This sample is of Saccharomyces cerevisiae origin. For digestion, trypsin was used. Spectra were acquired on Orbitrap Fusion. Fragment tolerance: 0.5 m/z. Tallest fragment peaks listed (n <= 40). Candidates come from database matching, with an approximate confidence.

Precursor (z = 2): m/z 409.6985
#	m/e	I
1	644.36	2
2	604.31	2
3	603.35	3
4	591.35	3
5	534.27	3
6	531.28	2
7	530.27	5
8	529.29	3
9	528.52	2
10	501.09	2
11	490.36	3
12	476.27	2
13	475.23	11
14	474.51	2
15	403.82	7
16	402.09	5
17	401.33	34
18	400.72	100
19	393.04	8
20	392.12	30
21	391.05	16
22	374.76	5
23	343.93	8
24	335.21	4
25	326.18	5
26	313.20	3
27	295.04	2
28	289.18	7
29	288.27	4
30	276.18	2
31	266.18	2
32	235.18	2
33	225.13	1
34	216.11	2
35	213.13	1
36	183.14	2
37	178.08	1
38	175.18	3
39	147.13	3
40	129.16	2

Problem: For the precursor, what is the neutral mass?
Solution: The expression (m/z − 1.00728) × 2 evaluates to 817.382 Da.

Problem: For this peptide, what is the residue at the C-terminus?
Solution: It is arginine (R).

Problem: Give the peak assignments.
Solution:
175.18 y1
216.11 b3
289.18 y2
326.18 b4-H2O
400.72 precursor-H2O²⁺
475.23 y3
476.27 y3 M+1
530.27 b5
531.28 b5 M+1
603.35 y4
644.36 b6

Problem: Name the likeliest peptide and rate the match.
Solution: GGTQWNR
Estimated probability: 90%

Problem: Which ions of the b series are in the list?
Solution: b3, b5 and b6.

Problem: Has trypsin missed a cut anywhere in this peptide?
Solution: None were missed.

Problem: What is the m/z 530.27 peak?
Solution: The peak at m/z 530.27 is the ion b5, which here means the first 5 residues (GGTQW), charge 1+.

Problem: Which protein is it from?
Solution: Small ribosomal subunit protein bS1m (MRP51, Q02950), residues 81 to 87.